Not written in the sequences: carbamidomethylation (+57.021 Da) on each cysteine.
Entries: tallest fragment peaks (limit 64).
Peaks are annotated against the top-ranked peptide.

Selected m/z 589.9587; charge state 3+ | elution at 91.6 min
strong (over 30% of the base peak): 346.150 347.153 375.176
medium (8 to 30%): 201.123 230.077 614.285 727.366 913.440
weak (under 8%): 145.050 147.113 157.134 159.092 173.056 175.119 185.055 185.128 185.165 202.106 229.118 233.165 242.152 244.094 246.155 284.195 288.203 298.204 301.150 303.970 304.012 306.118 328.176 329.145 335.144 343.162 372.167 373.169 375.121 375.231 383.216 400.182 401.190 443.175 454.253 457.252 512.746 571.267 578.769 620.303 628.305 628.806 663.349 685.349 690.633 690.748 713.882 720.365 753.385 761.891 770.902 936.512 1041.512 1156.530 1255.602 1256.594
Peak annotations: {"y1 +R": 175.12, "y2 +A": 246.16, "y3 +H": 383.22, "y4 +A": 454.25, "y5 +C": 614.29, "y7 +WI": 913.44, "y9 +DQ": 1156.53, "y9++": 578.77, "y10 +V": 1255.60, "y10++": 628.31, "y12++ +AI": 720.37, "b2 +DG": 173.06, "b3 +G": 230.08, "b4 +V": 329.15, "b5 +A": 400.18, "b8 +IVD": 727.37, "b10 +QW": 1041.51, "y8-NH3++": 512.75, "a4": 301.15, "int VAI": 284.20, "int VDQ": 343.16, "immonium W": 159.09, "y10++ isotope": 628.81}
Best match: DGGVAIVDQWICAHAR, secure
Modifications: only the fixed ones | Theoretical neutral mass: 1766.8522 Da | Mass error: +1.1 ppm | Explained intensity: 26% | Bond coverage: 14 of 15 | Residues the ladder does not order: D1-G2

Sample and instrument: Biological source: Bos taurus. The sample: material: testes parenchyma. The peptides result from digestion with trypsin. Fragmentation by HCD; spectra measured on Q Exactive.